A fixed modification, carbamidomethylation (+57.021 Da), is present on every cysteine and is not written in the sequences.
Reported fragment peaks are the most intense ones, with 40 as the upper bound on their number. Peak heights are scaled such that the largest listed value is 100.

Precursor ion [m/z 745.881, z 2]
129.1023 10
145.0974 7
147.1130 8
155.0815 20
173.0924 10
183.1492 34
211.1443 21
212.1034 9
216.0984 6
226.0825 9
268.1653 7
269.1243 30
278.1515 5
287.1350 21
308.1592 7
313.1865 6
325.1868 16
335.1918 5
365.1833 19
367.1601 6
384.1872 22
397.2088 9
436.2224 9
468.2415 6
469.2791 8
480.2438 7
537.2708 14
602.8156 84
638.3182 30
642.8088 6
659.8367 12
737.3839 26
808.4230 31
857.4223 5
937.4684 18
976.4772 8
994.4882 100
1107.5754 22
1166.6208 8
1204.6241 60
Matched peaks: 994.49 y10, 602.82 y12(2+), 1204.62 y12, 183.15 internal-PL-CO, 808.42 y8, 638.32 y6, 269.12 b3-H2O, 737.38 y7, 384.19 b4, 1107.58 y11, 211.14 internal-PL, 287.14 b3, 155.08 b2-H2O, 365.18 y3, 937.47 y9, 325.19 internal-NPL, 537.27 y5, 659.84 y13(2+), 129.10 y1-H2O, 173.09 b2, 212.10 internal-NP, 436.22 y4, 397.21 internal-PLGE, 147.11 y1, 976.48 y10-H2O, 268.17 internal-PLG, 145.10 a2, 480.24 b5-NH3, 216.10 internal-TN, 468.24 internal-PLGEA, 367.16 b4-NH3, 278.15 y2
Match: ATNPLGEAVTTASMK
Confidence: secure, 99%
PTMs: none; Molecular formula: C62H107N17O23S; Backbone bonds with an ion: 13 of 14; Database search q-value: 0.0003; Observed mass: 1489.747 Da

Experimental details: The sample was prepared from Psylliodes chrysocephalus. Sample details: material: whole body, adult females (pool of 4). For digestion, trypsin was used. Fragmentation: HCD; instrument: Q Exactive.